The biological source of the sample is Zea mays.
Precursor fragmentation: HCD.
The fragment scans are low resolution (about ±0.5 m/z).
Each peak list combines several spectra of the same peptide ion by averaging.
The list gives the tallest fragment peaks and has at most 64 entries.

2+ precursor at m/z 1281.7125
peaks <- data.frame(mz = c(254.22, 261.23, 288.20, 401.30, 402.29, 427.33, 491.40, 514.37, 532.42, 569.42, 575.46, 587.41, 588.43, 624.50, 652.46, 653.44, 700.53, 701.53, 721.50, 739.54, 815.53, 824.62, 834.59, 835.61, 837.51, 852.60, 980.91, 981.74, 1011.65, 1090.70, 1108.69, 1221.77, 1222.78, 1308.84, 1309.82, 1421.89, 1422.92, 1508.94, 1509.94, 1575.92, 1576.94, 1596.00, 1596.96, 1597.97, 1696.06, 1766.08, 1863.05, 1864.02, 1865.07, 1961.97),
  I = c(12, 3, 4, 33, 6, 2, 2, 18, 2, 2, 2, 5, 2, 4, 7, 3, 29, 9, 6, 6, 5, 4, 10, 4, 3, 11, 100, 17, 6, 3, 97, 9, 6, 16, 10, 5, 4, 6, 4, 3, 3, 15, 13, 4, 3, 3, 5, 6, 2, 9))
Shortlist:
1. AFLASLPPAVSSLSLPPVDLSDLPR (secure)
Mods: none; Elemental formula: C118H192N28O35; Calculated mass: 2561.4105 Da; Intensity explained: 65%
What each peak is:
587.41,y5
815.53,y7
1011.65,y9
1108.69,y10
1221.77,y11
1308.84,y12
1421.89,y13
1508.94,y14
1596.00,y15
1766.08,y17
980.91,y19^2
254.22,y2-H2O
569.42,y5-H2O
1090.70,y10-H2O
575.46,a6
700.53,y6 or b7
588.43,y5 13C
1222.78,y11 13C
1309.82,y12 13C
1422.92,y13 13C
1509.94,y14 13C
1596.96,y15 13C